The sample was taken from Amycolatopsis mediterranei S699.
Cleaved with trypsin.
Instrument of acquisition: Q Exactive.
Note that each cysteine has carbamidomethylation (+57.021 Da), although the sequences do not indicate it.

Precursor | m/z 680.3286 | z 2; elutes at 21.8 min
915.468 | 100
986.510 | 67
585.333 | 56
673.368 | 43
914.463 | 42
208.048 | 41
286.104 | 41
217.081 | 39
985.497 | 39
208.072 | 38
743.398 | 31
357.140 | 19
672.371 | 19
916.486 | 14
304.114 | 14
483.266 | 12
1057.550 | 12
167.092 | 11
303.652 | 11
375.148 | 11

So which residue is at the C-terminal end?
It is lysine (K).

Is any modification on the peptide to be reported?
No, there is none to report.

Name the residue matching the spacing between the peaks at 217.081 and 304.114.
Observed 87.033, residue mass 87.032, matched to serine (S).

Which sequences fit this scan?
TDSAAGNASPQAAAK
Posterior probability: 0.99

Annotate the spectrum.
585.333 (y6); 672.371 (y7); 743.398 (y8); 914.463 (y10); 985.497 (y11); 217.081 (b2); 304.114 (b3); 375.148 (b4); 286.104 (b3-H2O); 357.140 (b4-H2O)

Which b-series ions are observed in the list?
b2, b3 and b4.

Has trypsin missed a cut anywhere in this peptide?
No site was missed.